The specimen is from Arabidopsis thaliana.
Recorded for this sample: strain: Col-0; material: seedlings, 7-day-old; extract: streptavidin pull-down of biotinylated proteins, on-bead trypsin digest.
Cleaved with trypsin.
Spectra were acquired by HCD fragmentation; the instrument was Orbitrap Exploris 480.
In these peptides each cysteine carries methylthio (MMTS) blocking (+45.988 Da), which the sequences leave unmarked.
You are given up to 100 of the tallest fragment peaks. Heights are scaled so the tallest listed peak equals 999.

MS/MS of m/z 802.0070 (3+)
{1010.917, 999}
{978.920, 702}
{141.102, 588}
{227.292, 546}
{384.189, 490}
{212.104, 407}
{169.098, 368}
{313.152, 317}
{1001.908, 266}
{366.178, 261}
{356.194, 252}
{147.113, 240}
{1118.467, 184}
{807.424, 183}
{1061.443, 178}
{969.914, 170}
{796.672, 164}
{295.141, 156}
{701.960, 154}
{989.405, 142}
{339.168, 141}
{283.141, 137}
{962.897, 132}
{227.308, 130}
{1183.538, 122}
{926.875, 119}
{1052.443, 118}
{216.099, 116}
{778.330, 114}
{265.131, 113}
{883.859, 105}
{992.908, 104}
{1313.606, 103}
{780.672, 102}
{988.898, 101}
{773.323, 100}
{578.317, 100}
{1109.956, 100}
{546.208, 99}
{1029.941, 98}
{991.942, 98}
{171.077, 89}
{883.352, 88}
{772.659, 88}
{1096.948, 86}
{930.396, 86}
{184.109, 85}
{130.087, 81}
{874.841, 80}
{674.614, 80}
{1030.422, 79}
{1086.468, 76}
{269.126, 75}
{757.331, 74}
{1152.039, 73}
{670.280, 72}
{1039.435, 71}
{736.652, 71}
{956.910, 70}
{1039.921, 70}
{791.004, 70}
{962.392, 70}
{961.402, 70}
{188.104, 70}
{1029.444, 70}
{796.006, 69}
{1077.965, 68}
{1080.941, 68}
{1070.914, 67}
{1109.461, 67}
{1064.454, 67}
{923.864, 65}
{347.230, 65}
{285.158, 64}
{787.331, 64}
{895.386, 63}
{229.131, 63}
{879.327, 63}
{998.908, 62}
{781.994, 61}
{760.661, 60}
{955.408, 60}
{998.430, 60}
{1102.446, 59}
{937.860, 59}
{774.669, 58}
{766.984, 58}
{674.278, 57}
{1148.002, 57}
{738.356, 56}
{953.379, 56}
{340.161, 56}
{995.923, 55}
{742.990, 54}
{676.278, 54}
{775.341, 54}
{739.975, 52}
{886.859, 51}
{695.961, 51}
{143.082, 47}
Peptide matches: {"APNTPASGANGDGSM(ox)SQTQSGSTVK, carrying a potassium ion in place of a proton (+37.956 Da) at an undetermined site": 0.40}
Neutral mass: 2402.999 Da
Labelled peaks: {"y(1) +K": 147.113, "y(3) +TV": 347.230, "y(6) +SGS": 578.317, "y(8) +TQ": 807.424, "y(13)": 1313.606, "y(18)(2+)": 883.352, "y(19)(2+) +S": 926.875, "y(20)(2+) +A": 962.392, "y(21)(2+) +P": 1010.917, "y(22)(2+) +T": 1061.443, "y(23)(2+) +N": 1118.467, "y(24)(3+) +P": 778.330, "b(2) +AP": 169.098, "b(3) +N": 283.141, "b(4) +T": 384.189, "y(1)-NH3": 130.087, "y(18)-NH3(2+)": 874.841, "y(20)-CH4SO(2+)": 930.396, "y(21)-CH4SO(2+)": 978.920, "y(21)-H2O(2+)": 1001.908, "y(22)-CH4SO(2+)": 1029.444, "y(22)-H2O(2+)": 1052.443, "y(23)-CH4SO(2+)": 1086.468, "y(23)-H2O(2+)": 1109.461, "y(23)-NH3(2+)": 1109.956, "b(3)-H2O": 265.131, "b(4)-H2O": 366.178, "a(2)": 141.102, "a(4)": 356.194, "prec-CH4SO(3+)": 780.672, "prec-H2O(3+)": 796.006, "int. ASG": 216.099, "int. PNT-H2O": 295.141, "int. PNT": 313.152, "y(18)(2+) 13C": 883.859, "y(20)(2+) 13C": 962.897, "y(22)-CH4SO(2+) 13C": 1029.941}